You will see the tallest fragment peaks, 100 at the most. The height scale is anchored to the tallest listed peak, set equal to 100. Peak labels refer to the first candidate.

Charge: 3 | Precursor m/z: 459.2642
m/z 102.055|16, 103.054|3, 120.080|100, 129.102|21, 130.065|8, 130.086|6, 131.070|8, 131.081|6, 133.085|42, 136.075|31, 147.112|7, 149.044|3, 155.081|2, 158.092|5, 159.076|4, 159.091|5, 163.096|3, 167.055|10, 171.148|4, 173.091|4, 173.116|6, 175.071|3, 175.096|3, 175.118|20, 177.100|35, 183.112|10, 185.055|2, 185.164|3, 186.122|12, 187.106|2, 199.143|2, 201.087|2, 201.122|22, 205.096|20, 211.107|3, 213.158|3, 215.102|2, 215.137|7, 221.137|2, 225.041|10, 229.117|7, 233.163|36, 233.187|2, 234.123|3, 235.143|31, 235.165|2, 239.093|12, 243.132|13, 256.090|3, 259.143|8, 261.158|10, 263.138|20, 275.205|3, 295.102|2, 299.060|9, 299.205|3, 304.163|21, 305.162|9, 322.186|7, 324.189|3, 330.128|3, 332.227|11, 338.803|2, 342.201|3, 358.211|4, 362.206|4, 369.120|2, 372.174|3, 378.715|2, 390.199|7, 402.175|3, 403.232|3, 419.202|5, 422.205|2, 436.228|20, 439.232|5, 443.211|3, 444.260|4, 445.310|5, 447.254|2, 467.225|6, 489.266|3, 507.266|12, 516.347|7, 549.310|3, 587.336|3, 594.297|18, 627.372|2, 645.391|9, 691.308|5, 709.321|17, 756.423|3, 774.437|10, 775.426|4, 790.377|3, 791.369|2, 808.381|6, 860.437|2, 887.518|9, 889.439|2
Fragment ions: 147.112 = y1 +K, 275.205 = y2 +K, 332.227 = y3 +G, 445.310 = y4 +I, 516.347 = y5 +A, 645.391 = y6 +E, 774.437 = y7 +E, 887.518 = y8 +L, 444.260 = y8++, 261.158 = b2 +FI, 390.199 = b3 +E, 489.266 = b4 +V, 860.437 = b7 +LEE, 129.102 = y1-H2O, 130.086 = y1-NH3, 627.372 = y6-H2O, 756.423 = y7-H2O, 378.715 = y7-H2O++, 549.310 = y10-H2O++, 233.163 = a2, 362.206 = a3, 299.205 = internal IGK, 324.189 = internal IEV-H2O, 330.128 = internal EEA, 342.201 = internal IEV, 372.174 = internal LEE, 443.211 = internal LEEA, 102.055 = imm(E), 120.080 = imm(F)
First choice: FIEVLEEAIGKK
Probability: 0.99
Mods: none
Elemental formula: C64H106N14O19
Calculated mass: 1374.7759 Da
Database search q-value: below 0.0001
Residues whose order the peaks leave open: F1-I2
Likely also present: GFVYVVDSANFR (3+), giving 175.118 = y1, 205.096 = b2, 304.163 = b3, 322.186 = y2, 436.228 = y3, 467.225 = b4, 507.266 = y4, 594.297 = y5, 709.321 = y6

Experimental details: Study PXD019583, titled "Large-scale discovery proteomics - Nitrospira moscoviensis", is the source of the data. In terms of species, the sample is from Nitrospira moscoviensis. Recorded for this sample: run type: fraction series; strain: M-1; genome: NZ_CP011801.1; material: cells; medium: NOB mineral salts medium with nitrite; setting: membrane bioreactor, steady state; extract: soluble protein fraction, high pH reversed-phase fractionated; fraction: high pH fraction 6. Digestion was done with trypsin. MS instrument: Q Exactive.